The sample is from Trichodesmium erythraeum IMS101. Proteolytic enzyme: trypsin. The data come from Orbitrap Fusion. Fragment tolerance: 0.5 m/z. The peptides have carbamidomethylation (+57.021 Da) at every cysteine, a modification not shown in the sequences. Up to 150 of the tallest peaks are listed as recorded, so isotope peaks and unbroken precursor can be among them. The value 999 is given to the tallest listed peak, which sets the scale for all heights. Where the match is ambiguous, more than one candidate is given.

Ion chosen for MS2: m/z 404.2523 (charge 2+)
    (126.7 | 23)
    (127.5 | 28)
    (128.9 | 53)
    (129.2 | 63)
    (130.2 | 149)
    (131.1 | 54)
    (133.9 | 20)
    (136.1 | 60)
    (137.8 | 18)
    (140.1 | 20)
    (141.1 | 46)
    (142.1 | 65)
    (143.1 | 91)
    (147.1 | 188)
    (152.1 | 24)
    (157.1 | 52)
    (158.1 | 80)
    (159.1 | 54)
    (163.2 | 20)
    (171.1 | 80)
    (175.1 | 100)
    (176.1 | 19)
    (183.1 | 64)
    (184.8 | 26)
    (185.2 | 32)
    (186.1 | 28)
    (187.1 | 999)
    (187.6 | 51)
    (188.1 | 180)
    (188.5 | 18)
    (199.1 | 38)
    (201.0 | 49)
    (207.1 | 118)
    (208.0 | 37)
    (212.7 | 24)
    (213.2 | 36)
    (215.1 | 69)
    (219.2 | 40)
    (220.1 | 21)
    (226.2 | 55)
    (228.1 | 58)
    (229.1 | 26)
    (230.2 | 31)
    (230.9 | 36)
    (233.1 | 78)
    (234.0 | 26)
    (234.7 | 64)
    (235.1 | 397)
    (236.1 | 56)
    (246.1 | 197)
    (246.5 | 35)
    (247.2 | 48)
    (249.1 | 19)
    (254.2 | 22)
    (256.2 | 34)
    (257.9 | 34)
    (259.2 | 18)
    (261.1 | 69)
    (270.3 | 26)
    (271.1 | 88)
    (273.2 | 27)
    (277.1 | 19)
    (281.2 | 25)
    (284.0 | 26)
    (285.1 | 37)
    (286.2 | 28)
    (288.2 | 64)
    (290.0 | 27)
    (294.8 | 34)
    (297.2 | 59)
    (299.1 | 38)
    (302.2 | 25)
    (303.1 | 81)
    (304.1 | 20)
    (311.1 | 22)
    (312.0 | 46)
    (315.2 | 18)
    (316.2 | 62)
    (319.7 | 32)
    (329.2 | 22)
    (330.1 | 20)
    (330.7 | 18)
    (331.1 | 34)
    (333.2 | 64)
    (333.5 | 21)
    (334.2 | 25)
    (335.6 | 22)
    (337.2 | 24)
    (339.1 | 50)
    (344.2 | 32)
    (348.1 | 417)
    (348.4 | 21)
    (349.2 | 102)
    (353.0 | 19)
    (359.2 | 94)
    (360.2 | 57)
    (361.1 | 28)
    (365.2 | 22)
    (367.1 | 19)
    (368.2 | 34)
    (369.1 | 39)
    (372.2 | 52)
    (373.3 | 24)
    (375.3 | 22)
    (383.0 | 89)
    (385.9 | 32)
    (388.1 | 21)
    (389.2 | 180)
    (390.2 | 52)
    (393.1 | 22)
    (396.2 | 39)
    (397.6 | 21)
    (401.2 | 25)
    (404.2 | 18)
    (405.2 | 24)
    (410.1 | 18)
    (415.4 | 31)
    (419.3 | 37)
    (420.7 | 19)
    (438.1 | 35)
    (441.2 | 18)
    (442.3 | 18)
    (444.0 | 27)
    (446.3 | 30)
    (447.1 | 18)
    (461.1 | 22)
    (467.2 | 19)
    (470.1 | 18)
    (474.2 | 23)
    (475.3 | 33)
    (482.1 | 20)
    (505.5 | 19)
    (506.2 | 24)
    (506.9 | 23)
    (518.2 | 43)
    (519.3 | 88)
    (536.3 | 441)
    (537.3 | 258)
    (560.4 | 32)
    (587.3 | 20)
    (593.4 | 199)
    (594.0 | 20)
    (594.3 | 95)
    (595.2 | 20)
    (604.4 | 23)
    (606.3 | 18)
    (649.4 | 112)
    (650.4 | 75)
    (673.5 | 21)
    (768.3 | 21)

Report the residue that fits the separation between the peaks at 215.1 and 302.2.
Observed 87.1, residue mass 87.0, matched to serine (S).

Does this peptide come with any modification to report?
No, there is none to report.

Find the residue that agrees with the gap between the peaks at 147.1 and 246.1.
Here the gap is 99.0, a match for valine (V) with its residue mass of 99.1.

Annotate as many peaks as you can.
- 147.1: y1 +K
- 246.1: y2 +V
- 359.2: y3 +I
- 593.4: y5 +SF
- 215.1: b2 +TI
- 302.2: b3 +S
- 187.1: a2

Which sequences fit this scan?
TISFIVK 95%

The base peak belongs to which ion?
m/z 187.1: a2, the first 2 residues (TI), charge 1+, minus CO.

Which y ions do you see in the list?
y1, y2, y3 and y5.

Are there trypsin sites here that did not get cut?
No missed sites.